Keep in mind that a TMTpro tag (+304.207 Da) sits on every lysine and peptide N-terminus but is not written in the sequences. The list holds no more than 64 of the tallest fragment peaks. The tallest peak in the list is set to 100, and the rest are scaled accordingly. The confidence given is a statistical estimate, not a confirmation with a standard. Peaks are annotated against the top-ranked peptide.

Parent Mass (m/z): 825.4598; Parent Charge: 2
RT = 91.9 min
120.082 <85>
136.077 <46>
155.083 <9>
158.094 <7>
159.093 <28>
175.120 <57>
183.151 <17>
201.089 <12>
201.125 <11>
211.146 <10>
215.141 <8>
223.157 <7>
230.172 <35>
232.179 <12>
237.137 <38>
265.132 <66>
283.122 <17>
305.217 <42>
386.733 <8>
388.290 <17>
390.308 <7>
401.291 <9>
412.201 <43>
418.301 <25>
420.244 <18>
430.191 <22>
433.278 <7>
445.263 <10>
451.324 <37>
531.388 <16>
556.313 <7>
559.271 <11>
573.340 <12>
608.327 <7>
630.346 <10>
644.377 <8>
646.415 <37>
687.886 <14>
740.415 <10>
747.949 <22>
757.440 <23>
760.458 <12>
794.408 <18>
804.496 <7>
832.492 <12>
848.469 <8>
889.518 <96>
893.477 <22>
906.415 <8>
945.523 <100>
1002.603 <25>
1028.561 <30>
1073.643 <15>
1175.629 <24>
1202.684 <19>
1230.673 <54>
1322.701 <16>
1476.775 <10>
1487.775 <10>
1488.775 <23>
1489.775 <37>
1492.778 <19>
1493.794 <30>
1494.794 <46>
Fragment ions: 158.094 [y1-NH3], 159.093 [imm. W], 175.120 [y1], 305.217 [whole tag], 420.244 [b1], 556.313 [y9-H2O²⁺], 608.327 [b3], 740.415 [y6-NH3], 757.440 [y6], 794.408 [b4], 893.477 [b5], 1230.673 [y10]
Sequences that fit:
- DTSWVPISWVR 99%
PTMs: only the fixed ones
Elemental formula: C71[13C]7H117N17[15N]2O20
Matched intensity: 19%
Protein: Membrane associated guanylate kinase-like protein (Mpp3, Q6XE40)
Residues: 575-585
Species: Mus musculus
Measured neutral mass: 1648.905 Da

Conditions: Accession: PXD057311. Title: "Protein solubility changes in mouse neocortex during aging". Species of origin: Mus musculus. Recorded for this sample: run type: fraction series; material: neocortex; fraction: basic pH fraction 20. The digestion used trypsin. Instrument: Orbitrap Exploris 480; fragmentation: HCD.